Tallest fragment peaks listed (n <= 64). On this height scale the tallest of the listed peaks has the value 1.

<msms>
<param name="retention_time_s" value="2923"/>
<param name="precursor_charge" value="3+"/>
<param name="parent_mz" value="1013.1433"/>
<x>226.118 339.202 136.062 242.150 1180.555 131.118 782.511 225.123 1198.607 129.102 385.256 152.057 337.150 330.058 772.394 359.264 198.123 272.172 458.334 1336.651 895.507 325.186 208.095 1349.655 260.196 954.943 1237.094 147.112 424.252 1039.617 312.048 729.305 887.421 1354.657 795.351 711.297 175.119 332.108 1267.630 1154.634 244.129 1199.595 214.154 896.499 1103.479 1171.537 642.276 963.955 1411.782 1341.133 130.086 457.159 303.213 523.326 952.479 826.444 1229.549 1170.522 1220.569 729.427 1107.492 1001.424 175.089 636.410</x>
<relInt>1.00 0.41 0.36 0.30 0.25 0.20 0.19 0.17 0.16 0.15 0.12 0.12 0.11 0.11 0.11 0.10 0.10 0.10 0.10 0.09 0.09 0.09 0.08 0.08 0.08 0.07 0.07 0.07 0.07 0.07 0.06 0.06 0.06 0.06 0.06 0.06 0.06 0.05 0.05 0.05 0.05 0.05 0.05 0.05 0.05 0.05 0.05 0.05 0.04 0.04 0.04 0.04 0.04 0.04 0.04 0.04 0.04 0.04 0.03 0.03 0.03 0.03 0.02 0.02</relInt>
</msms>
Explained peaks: y1 +K (147.112), y2 +L (260.196), y3 +V (359.264), y4 +V (458.334), y7 +PQV (782.511), y9 +EQ (1039.617), y10 +D (1154.634), y12 +KE (1411.782), y21^2 (1229.549), b2 +IQ (242.150), b3 +P (339.202), y1-H2O (129.102), y1-NH3 (130.086), y16-H2O^2 (963.955), y17-H3PO4^2 (952.479), y21-H3PO4^2 (1180.555), y22-H3PO4^2 (1237.094), y24-H3PO4^2 (1349.655), b2-NH3 (225.123), a2 (214.154), internal PQV (325.186), internal PQVV (424.252), internal PDED (457.159), internal PQVVV (523.326), internal PQVVVL (636.410)
Top hit: IQPQLPDEDGNHS(ph)DKEDEQPQVVVLK
Assignment confidence: confident, 99%
Runners-up: nothing close
Mods: phosphorylation on S13
Elemental formula: C126H202N35O50P
Monoisotopic mass: 3036.4077 Da
Mass error: +0.1 ppm
Explained intensity: 40%
Backbone bonds with an ion: 11 of 25
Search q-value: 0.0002
Order not shown by the fragments: I1-Q2, Q4-L5, P6-D14, K15-E16, E18-Q19, P20-V22

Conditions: Sample from Mus musculus. Sample details: extract: phosphopeptides (titanium dioxide enrichment). Cleaved with trypsin. Source instrument: Q Exactive.